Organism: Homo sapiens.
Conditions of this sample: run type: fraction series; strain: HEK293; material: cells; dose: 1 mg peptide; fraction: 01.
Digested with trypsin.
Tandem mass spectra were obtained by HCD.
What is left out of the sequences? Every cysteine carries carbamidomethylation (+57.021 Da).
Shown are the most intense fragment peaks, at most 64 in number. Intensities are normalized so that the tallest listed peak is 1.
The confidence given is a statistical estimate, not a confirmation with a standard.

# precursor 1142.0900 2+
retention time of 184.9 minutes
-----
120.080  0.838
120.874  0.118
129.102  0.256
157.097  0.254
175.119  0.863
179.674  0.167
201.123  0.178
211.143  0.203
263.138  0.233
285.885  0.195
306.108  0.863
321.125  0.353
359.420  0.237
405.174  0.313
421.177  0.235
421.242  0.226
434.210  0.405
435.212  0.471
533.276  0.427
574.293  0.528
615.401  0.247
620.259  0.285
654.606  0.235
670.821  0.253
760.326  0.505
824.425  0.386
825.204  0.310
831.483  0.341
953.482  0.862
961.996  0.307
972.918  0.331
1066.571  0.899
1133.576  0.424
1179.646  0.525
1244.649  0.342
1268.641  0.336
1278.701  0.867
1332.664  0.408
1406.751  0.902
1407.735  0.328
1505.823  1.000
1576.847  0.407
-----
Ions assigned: 175.119 is y1, 574.293 is y5, 824.425 is y7, 953.482 is y8, 1066.571 is y9, 1179.646 is y10, 1278.701 is y11, 1406.751 is y12, 1505.823 is y13, 306.108 is b2, 405.174 is b3, 620.259 is b5, 760.326 is b7-H2O, 1133.576 is p-NH3++, 120.080 is immonium F
Proposed sequence: [+43.0058]-FDVNTSAVQVLIEHIGNLDR
Estimated probability: 0.99
Next best: none in contention
Modified residues: carbamylation on the N-terminus
Precursor mass error: -0.0 ppm
Share of listed intensity explained: 56%
Taxon: Homo sapiens
Observed mass: 2282.165 Da
Residues the ladder does not order: F1-D2, N4-T5, S6-A7, H14-I15, G16-D19